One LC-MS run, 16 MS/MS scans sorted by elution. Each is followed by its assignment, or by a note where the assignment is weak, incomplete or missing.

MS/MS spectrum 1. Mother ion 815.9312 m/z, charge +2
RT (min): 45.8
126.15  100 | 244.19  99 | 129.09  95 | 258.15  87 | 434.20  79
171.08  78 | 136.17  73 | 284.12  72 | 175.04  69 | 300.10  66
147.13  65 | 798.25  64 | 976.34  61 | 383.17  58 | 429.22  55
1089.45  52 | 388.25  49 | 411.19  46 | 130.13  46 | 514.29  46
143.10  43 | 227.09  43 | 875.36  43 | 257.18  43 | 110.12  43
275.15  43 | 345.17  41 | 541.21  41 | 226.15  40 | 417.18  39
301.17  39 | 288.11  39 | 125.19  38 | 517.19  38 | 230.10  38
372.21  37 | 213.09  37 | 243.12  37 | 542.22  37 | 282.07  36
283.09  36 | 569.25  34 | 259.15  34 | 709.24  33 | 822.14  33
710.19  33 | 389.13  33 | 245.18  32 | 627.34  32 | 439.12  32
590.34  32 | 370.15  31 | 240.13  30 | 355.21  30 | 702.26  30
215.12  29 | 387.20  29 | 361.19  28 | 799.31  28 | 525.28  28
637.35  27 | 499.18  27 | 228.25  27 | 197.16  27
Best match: [Acetyl]-KEELLTTQEELQK
How sure: 90%
Lower-ranked matches: none
Molecular formula: C70H119N17O27
Theoretical neutral mass: 1629.8461 Da
Bonds covered: 10 of 12
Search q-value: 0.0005
Observed mass: 1629.848 Da
Labelled peaks: 147.13 = y_1, 275.15 = y_2, 388.25 = y_3, 517.19 = y_4, 875.36 = y_7, 976.34 = y_8, 1089.45 = y_9, 171.08 = b_1, 300.10 = b_2, 429.22 = b_3, 129.09 = y_1-H2O, 499.18 = y_4-H2O, 282.07 = b_2-H2O, 411.19 = b_3-H2O, 525.28 = b_4-NH3, 637.35 = b_5-H2O, 143.10 = a_1

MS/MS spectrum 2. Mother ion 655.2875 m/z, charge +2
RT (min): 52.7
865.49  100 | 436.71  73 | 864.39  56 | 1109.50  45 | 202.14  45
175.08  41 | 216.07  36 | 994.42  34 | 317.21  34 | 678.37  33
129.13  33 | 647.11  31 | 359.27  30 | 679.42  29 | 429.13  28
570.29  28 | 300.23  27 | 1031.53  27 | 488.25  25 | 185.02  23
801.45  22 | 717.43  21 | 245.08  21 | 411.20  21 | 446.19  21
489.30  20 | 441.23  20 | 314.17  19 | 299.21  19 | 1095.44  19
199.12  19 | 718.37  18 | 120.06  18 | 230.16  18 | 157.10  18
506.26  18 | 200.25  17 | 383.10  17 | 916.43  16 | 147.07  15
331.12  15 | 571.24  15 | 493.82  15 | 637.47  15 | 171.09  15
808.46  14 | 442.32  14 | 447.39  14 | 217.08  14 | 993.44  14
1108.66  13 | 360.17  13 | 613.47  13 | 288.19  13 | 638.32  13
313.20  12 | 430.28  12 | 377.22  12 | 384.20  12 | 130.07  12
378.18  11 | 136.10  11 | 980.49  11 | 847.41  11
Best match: SNDEGEW[Trp->Kynurenin]EALR
How sure: 90%
Lower-ranked matches: none
Molecular formula: C53H80N16O23
Theoretical neutral mass: 1308.5582 Da
Bonds covered: 8 of 10
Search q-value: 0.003
Observed mass: 1308.560 Da
Labelled peaks: 175.08 = y_1, 288.19 = y_2, 359.27 = y_3, 488.25 = y_4, 678.37 = y_5, 864.39 = y_7, 993.44 = y_8, 202.14 = b_2, 317.21 = b_3, 446.19 = b_4, 157.10 = y_1-H2O, 847.41 = y_7-NH3, 185.02 = b_2-NH3, 299.21 = b_3-H2O, 429.13 = b_4-NH3, 647.11 = p-NH3^2+

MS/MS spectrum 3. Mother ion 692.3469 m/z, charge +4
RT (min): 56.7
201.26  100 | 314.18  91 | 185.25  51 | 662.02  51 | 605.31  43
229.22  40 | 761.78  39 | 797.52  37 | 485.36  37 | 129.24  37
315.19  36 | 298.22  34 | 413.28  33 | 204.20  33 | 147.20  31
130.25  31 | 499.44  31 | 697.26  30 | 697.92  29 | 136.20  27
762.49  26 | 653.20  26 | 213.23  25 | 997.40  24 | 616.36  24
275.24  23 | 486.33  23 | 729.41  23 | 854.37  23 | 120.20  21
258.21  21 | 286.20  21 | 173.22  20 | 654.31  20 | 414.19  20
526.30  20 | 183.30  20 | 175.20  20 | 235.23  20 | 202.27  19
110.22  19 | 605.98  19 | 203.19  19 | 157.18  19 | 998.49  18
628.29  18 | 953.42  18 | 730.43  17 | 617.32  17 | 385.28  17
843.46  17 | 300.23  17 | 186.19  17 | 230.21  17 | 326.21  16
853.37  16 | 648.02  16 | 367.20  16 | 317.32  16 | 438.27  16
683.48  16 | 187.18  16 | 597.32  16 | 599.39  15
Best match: not identified
Observed mass: 2765.358 Da

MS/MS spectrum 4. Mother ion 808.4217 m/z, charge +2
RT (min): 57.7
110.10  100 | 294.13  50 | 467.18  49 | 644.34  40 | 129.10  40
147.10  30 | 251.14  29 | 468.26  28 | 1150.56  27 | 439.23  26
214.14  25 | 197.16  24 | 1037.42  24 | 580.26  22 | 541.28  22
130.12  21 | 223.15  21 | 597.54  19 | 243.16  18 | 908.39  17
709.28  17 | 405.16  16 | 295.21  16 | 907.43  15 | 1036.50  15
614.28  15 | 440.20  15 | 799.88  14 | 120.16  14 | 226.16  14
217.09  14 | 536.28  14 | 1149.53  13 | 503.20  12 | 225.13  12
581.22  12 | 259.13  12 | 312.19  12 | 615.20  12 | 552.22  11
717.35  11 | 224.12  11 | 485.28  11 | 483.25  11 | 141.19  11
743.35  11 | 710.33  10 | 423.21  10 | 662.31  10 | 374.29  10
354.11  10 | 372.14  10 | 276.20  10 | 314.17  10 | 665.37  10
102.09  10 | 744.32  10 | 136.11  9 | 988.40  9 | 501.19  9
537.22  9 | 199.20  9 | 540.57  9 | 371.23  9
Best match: DTLHLEGK[Carbamidomethyl]ELEFK
How sure: 75%
Lower-ranked matches: none
Observed mass: 1614.829 Da
Labelled peaks: 147.10 = y_1, 294.13 = y_2, 423.21 = y_3, 536.28 = y_4, 665.37 = y_5, 907.43 = y_7, 1036.50 = y_8, 1149.53 = y_9, 644.34 = y_10^2+, 217.09 = b_2, 467.18 = b_4, 580.26 = b_5, 709.28 = b_6, 129.10 = y_1-H2O, 276.20 = y_2-H2O, 405.16 = y_3-H2O, 312.19 = b_3-H2O, 439.23 = a_4, 552.22 = a_5, 110.10 = immonium H, 120.16 = immonium F

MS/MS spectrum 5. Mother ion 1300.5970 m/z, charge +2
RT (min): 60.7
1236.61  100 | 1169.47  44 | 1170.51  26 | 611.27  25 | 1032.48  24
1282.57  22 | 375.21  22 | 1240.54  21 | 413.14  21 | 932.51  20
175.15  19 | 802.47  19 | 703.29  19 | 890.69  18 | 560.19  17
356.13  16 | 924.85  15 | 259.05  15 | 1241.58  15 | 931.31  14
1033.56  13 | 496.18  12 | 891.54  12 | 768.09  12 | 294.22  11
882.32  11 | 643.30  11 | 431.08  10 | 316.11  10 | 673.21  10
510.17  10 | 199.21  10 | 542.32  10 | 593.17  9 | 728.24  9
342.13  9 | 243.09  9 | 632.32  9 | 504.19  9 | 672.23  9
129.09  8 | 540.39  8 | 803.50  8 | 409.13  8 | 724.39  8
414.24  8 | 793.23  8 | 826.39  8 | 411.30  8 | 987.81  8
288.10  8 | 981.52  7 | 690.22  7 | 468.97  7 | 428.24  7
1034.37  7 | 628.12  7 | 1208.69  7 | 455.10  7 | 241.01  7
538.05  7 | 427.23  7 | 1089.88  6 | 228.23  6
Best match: IEN[Deamidated]GEEM[Oxidation]PEEAIAHTEVAQESIR as its M+1 isotope
How sure: 90%
Lower-ranked matches: none
Molecular formula: C107H171N29O44S
Theoretical neutral mass: 2598.1755 Da
Bonds covered: 13 of 22
Observed mass: 2599.179 Da (M+1 peak)
Labelled peaks: 175.15 = y_1, 288.10 = y_2, 375.21 = y_3, 504.19 = y_4, 632.32 = y_5, 703.29 = y_6, 802.47 = y_7, 931.31 = y_8, 1032.48 = y_9, 1169.47 = y_10, 1240.54 = y_11, 243.09 = b_2, 673.21 = b_6, 803.50 = y_7 isotope, 1033.56 = y_9 isotope, 1170.51 = y_10 isotope, 1241.58 = y_11 isotope

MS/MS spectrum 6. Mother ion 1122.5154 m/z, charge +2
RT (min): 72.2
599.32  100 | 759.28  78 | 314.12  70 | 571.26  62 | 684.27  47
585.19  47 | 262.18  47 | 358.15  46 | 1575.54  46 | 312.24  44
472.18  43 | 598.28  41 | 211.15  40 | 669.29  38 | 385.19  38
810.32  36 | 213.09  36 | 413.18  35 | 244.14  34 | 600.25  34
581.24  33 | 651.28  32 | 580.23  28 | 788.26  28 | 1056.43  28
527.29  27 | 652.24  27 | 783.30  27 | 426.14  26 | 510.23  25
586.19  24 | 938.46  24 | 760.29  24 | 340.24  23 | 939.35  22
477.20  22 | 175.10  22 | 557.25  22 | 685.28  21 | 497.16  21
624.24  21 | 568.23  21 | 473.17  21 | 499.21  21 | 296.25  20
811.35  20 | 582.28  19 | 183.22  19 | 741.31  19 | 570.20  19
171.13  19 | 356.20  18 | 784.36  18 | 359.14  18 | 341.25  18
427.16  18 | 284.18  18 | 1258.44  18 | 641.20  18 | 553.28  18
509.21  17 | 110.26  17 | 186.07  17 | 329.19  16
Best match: TPDVNAAPGYSN[Deamidated]FVGFETNSR
How sure: 40%
Lower-ranked matches: none
Observed mass: 2243.016 Da
Labelled peaks: 175.10 = y_1, 262.18 = y_2, 477.20 = y_4, 810.32 = y_7, 1258.44 = y_11, 1575.54 = y_14, 788.26 = y_14^2+, 314.12 = b_3, 413.18 = b_4, 527.29 = b_5, 598.28 = b_6, 669.29 = b_7, 244.14 = y_2-H2O, 358.15 = y_3-H2O, 296.25 = b_3-H2O, 509.21 = b_5-H2O, 510.23 = b_5-NH3, 580.23 = b_6-H2O, 581.24 = b_6-NH3, 651.28 = b_7-H2O, 171.13 = a_2, 385.19 = a_4, 499.21 = a_5, 570.20 = a_6, 1056.43 = y_9 or b_11-NH3, 811.35 = y_7 isotope

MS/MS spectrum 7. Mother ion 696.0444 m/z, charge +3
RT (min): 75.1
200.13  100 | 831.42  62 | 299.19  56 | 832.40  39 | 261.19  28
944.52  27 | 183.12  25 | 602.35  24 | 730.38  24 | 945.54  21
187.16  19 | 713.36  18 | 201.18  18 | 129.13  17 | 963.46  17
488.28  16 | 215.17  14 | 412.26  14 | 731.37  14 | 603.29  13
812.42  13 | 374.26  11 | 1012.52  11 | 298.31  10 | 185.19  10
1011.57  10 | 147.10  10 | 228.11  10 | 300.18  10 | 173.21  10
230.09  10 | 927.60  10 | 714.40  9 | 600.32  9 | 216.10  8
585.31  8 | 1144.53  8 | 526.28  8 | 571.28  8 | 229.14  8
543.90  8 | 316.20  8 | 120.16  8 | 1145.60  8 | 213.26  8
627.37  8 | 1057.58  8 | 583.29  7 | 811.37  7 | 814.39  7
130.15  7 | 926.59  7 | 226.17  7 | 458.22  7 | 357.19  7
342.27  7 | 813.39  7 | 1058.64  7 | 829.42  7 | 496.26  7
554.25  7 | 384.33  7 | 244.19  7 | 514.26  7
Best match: AQVINTN[Deamidated]SLSLLTQNNLNK
How sure: 75%
Lower-ranked matches: AQVINTNSLSLLTQN[Deamidated]NLNK [5%]; AQVIN[Deamidated]TNSLSLLTQNNLNK [5%]; AQVINTNSLSLLTQ[Deamidated]NNLNK [5%]
Observed mass: 2085.111 Da
Labelled peaks for the first candidate: 147.10 = y_1, 261.19 = y_2, 374.26 = y_3, 488.28 = y_4, 602.35 = y_5, 730.38 = y_6, 831.42 = y_7, 944.52 = y_8, 1057.58 = y_9, 1144.53 = y_10, 200.13 = b_2, 299.19 = b_3, 412.26 = b_4, 526.28 = b_5, 627.37 = b_6, 829.42 = b_8, 129.13 = y_1-H2O, 244.19 = y_2-NH3, 357.19 = y_3-NH3, 585.31 = y_5-NH3, 713.36 = y_6-NH3, 814.39 = y_7-NH3, 926.59 = y_8-H2O, 183.12 = b_2-NH3, 811.37 = b_8-H2O, 812.42 = b_8-NH3, 1012.52 = b_10-NH3, 384.33 = a_4, 731.37 = y_6 isotope, 832.40 = y_7 isotope, 945.54 = y_8 isotope, 1145.60 = y_10 isotope

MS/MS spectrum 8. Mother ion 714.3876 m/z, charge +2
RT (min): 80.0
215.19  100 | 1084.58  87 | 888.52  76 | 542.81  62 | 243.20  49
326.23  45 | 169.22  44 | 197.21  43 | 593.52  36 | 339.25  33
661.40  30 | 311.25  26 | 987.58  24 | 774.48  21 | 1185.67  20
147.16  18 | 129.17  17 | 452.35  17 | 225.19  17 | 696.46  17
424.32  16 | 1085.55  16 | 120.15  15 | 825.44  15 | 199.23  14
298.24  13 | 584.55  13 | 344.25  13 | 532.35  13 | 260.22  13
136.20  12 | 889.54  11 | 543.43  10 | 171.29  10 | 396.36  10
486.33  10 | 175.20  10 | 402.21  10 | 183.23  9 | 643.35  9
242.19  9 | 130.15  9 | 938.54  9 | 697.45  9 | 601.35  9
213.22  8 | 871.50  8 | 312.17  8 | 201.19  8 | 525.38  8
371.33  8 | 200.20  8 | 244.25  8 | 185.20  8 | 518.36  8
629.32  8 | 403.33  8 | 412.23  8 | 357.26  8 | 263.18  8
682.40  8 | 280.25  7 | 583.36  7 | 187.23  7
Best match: EITPVNIEEE[Methyl]LK
How sure: 55%
Lower-ranked matches: EITPVNIEE[Methyl]ELK [30%]; EITPVNIE[Methyl]EELK [10%]
Observed mass: 1426.761 Da
Labelled peaks for the first candidate: 147.16 = y_1, 260.22 = y_2, 403.33 = y_3, 532.35 = y_4, 661.40 = y_5, 774.48 = y_6, 888.52 = y_7, 987.58 = y_8, 1084.58 = y_9, 542.81 = y_9^2+, 1185.67 = y_10, 593.52 = y_10^2+, 243.20 = b_2, 344.25 = b_3, 129.17 = y_1-H2O, 242.19 = y_2-H2O, 643.35 = y_5-H2O, 871.50 = y_7-NH3, 225.19 = b_2-H2O, 326.23 = b_3-H2O, 215.19 = a_2, 889.54 = y_7 isotope, 1085.55 = y_9 isotope

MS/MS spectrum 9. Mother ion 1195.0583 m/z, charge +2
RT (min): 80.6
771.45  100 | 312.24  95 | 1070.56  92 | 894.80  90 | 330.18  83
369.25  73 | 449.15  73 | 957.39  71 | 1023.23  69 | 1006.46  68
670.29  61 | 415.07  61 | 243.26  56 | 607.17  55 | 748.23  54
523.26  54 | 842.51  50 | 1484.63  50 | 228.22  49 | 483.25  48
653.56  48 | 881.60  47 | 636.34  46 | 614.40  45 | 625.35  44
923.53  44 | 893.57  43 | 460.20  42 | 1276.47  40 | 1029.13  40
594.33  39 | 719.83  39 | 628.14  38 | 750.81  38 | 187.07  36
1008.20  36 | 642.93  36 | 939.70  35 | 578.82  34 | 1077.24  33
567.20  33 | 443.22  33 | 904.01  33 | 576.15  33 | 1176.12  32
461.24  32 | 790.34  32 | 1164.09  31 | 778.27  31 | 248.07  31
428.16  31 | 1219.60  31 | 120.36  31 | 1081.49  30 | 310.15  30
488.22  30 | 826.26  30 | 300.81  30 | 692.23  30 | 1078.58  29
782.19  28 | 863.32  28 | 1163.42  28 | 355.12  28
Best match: LSELGNQYSNNVLDATM[Oxidation]GW[Dioxidation]TK
How sure: 90%
Lower-ranked matches: none
Molecular formula: C101H157N27O38S
Theoretical neutral mass: 2388.0904 Da
Bonds covered: 11 of 20
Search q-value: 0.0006
Observed mass: 2388.102 Da
Labelled peaks: 248.07 = y_2, 523.26 = y_4, 670.29 = y_5, 771.45 = y_6, 842.51 = y_7, 957.39 = y_8, 1070.56 = y_9, 1484.63 = y_13, 330.18 = b_3, 443.22 = b_4, 614.40 = b_6, 312.24 = b_3-H2O, 1078.58 = a_10

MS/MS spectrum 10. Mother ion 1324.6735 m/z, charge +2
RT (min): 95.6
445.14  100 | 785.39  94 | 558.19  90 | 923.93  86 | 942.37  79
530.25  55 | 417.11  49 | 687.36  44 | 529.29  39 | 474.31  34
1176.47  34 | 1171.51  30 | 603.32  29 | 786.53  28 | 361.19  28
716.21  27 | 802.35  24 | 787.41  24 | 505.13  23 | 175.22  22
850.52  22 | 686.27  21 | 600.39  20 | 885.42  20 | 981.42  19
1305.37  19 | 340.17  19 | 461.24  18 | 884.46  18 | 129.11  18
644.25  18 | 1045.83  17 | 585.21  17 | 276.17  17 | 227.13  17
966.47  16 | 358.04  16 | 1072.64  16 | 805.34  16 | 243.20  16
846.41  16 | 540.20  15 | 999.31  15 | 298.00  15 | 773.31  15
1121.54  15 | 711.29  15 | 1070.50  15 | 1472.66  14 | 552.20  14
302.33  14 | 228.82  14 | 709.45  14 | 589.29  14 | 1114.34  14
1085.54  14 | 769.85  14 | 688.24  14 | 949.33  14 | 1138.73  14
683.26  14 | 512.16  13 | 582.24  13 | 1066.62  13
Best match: [Glu->pyro-Glu]-EEGFIEDFKVEGDTKPELELTLK
How sure: 75%
Lower-ranked matches: none
Observed mass: 2647.332 Da
Labelled peaks: 361.19 = y_3, 474.31 = y_4, 603.32 = y_5, 942.37 = y_8, 1070.50 = y_9, 1171.51 = y_10, 1472.66 = y_13, 850.52 = y_15^2+, 923.93 = y_16^2+, 981.42 = y_17^2+, 298.00 = b_3, 445.14 = b_4, 558.19 = b_5, 687.36 = b_6, 802.35 = b_7, 949.33 = b_8, 1176.47 = b_10, 129.11 = y_1-H2O, 243.20 = y_2-NH3, 540.20 = b_5-H2O, 417.11 = a_4, 530.25 = a_5, 688.24 = b_6 isotope

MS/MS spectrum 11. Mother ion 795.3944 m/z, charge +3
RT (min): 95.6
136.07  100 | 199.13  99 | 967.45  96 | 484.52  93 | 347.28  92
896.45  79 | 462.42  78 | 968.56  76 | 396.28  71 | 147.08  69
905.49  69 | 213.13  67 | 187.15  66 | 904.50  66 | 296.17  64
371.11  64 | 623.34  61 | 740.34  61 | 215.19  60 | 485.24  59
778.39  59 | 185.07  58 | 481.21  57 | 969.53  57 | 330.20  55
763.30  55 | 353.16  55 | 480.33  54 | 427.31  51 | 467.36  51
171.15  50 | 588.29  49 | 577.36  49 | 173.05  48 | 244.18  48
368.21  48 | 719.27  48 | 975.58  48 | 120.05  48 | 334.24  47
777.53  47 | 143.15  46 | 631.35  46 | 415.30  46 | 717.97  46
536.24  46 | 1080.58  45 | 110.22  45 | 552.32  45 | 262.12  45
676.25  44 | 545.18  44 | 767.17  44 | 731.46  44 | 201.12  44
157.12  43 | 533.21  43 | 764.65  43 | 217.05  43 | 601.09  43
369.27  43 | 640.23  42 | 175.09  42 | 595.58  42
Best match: AGNGLGGLSTM[Oxidation]LSEIAVGYDN[Deamidated]SLK
How sure: 85%
Lower-ranked matches: none
Molecular formula: C101H166N26O38S
Theoretical neutral mass: 2383.1577 Da
Bonds covered: 8 of 23
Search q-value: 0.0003
Observed mass: 2383.161 Da
Labelled peaks: 147.08 = y_1, 347.28 = y_3, 577.36 = y_5, 740.34 = y_6, 896.45 = y_8, 967.45 = y_9, 1080.58 = y_10, 588.29 = b_13^2+, 904.50 = b_19^2+, 215.19 = a_3, 136.07 = immonium Y, 968.56 = y_9 isotope

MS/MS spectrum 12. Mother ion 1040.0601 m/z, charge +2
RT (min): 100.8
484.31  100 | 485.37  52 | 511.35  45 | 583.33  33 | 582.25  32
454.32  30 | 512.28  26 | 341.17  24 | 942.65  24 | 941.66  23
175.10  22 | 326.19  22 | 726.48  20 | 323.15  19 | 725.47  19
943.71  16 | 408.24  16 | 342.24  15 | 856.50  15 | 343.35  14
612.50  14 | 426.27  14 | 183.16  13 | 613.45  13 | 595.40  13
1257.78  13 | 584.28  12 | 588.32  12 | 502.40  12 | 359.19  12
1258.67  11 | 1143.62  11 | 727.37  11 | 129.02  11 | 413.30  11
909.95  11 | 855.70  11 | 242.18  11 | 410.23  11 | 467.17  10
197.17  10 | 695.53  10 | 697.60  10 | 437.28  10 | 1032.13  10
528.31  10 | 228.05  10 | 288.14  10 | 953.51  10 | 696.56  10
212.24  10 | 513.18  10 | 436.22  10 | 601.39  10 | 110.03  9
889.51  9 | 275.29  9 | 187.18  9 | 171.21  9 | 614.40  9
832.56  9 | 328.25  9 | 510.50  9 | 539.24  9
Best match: QQ[Ammonia-loss]TIGALQDTVSELQPVLR
How sure: 35%
Lower-ranked matches: QQTIGALQ[Ammonia-loss]DTVSELQPVLR [25%]; Q[Ammonia-loss]QTIGALQDTVSELQPVLR [15%]
Observed mass: 2078.106 Da
Labelled peaks for the first candidate: 175.10 = y_1, 288.14 = y_2, 484.31 = y_4, 612.50 = y_5, 725.47 = y_6, 941.66 = y_8, 341.17 = b_3, 454.32 = b_4, 511.35 = b_5, 582.25 = b_6, 695.53 = b_7, 595.40 = y_5-NH3, 323.15 = b_3-H2O, 436.22 = b_4-H2O, 437.28 = b_4-NH3, 212.24 = a_2, 426.27 = a_4

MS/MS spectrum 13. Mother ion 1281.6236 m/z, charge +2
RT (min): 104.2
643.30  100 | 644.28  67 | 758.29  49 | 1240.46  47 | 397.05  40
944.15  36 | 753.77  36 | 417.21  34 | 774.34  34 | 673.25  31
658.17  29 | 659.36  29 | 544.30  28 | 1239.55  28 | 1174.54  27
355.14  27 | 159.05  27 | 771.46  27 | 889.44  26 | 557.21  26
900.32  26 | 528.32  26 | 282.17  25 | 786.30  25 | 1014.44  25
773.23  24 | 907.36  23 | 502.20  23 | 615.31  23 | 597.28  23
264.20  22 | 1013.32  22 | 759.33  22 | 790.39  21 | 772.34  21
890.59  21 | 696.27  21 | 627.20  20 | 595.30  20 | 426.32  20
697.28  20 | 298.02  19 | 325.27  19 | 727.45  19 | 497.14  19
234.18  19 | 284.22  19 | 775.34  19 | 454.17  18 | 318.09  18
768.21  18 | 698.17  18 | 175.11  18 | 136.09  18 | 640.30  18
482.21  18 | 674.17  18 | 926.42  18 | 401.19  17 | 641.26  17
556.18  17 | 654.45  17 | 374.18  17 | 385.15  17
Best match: GLIEE[Methyl]MASAYEDPKEVIEFYSK
How sure: 20%
Lower-ranked matches: GLIE[Methyl]EMASAYEDPKEVIEFYSK [20%]
Observed mass: 2561.233 Da
Labelled peaks for the first candidate: 234.18 = y_2, 397.05 = y_3, 544.30 = y_4, 673.25 = y_5, 786.30 = y_6, 1014.44 = y_8, 1239.55 = y_10, 284.22 = b_3, 556.18 = b_5, 758.29 = b_7, 385.15 = a_4, 528.32 = a_5, 136.09 = immonium Y, 674.17 = y_5 isotope, 759.33 = b_7 isotope

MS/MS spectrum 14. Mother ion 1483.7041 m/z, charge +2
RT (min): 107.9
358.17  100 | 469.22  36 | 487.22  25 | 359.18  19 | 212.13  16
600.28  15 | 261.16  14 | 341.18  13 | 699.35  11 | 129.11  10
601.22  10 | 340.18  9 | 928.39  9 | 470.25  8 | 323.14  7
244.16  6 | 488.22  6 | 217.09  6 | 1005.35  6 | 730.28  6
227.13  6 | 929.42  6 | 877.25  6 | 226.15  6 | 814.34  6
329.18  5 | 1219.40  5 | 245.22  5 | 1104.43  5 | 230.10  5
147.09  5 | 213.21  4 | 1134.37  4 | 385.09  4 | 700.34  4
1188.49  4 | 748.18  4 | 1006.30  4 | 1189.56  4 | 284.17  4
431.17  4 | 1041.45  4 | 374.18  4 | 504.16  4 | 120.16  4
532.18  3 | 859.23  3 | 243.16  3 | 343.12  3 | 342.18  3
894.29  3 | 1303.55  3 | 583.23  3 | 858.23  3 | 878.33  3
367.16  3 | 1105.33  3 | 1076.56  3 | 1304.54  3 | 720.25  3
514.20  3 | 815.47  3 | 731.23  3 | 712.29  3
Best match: FPEGTSEEQVDKTVDDFINDVIEPNK as its M+1 isotope
How sure: 99%
Lower-ranked matches: none
Molecular formula: C129H197N31O49
Theoretical neutral mass: 2964.3876 Da
Bonds covered: 19 of 25
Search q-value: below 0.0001
Observed mass: 2965.394 Da (M+1 peak)
Labelled peaks: 147.09 = y_1, 261.16 = y_2, 358.17 = y_3, 487.22 = y_4, 600.28 = y_5, 699.35 = y_6, 814.34 = y_7, 928.39 = y_8, 1041.45 = y_9, 1188.49 = y_10, 1303.55 = y_11, 374.18 = b_3, 431.17 = b_4, 532.18 = b_5, 748.18 = b_7, 877.25 = b_8, 1005.35 = b_9, 1104.43 = b_10, 1219.40 = b_11, 129.11 = y_1-H2O, 243.16 = y_2-H2O, 244.16 = y_2-NH3, 340.18 = y_3-H2O, 341.18 = y_3-NH3, 469.22 = y_4-H2O, 583.23 = y_5-NH3, 227.13 = b_2-H2O, 514.20 = b_5-H2O, 730.28 = b_7-H2O, 859.23 = b_8-H2O, 217.09 = a_2, 504.16 = a_5, 720.25 = a_7, 359.18 = y_3 isotope, 470.25 = y_4-H2O isotope, 488.22 = y_4 isotope, 700.34 = y_6 isotope, 815.47 = y_7 isotope, 878.33 = b_8 isotope, 929.42 = y_8 isotope, 1006.30 = b_9 isotope, 1105.33 = b_10 isotope, 1189.56 = y_10 isotope, 1304.54 = y_11 isotope

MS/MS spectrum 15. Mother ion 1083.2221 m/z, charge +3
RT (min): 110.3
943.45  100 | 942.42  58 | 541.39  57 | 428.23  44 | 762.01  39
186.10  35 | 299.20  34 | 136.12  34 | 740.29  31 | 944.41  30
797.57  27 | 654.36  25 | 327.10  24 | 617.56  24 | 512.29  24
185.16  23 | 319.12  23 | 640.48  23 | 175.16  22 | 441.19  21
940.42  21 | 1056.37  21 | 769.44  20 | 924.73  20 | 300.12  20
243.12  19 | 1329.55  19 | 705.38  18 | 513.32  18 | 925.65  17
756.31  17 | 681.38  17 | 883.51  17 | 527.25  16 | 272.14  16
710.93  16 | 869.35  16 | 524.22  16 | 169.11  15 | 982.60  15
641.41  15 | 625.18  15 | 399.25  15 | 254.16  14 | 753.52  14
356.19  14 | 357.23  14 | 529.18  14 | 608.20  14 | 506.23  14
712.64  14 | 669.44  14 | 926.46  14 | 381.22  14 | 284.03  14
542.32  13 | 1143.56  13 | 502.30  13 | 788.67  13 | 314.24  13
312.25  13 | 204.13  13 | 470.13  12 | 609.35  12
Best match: ANLEIIDNPNDAELAIVLGESLPNDNALN[Deamidated]GK
How sure: 80%
Lower-ranked matches: ANLEIIDNPNDAELAIVLGESLPNDN[Deamidated]ALNGK [10%]
Observed mass: 3246.644 Da
Labelled peaks for the first candidate: 204.13 = y_2, 319.12 = y_3, 943.45 = y_9, 1143.56 = y_11, 1329.55 = y_13, 186.10 = b_2, 299.20 = b_3, 428.23 = b_4, 541.39 = b_5, 654.36 = b_6, 769.44 = b_7, 883.51 = b_8, 762.01 = b_14^2+, 797.57 = b_15^2+, 169.11 = b_2-NH3, 542.32 = b_5 isotope, 944.41 = y_9 isotope

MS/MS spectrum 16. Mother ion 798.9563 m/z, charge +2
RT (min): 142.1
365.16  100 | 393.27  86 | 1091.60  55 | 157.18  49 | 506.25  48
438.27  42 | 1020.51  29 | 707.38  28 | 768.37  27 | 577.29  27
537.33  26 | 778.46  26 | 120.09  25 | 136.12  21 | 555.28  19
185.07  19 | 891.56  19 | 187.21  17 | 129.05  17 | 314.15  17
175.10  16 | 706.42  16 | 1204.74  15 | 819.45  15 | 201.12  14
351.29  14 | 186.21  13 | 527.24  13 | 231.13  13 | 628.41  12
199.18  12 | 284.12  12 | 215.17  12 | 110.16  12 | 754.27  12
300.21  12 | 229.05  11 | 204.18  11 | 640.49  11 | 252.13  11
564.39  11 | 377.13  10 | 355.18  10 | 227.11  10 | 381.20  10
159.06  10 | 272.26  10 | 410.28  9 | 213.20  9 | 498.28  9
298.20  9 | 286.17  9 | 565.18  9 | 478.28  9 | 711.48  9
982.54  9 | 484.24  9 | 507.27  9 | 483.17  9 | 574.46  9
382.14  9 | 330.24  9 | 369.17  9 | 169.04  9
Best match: no reliable match
Observed mass: 1595.898 Da

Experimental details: Sample species: Salmonella phage SPN3US. Cells pelleted, boiled in SDS buffer, separated on 12% SDS-PAGE, each lane cut into six slices, reduced (TCEP), alkylated (iodoacetamide), trypsin digested in gel; HPLC-ESI-MS/MS on Orbitrap Fusion Lumos. Recorded for this sample: material: cells; medium: M9CA medium with glucose. Enzyme: trypsin. Analysis was carried out on Orbitrap Fusion Lumos. Fragments were measured at unit resolution, so match them within 0.5 m/z.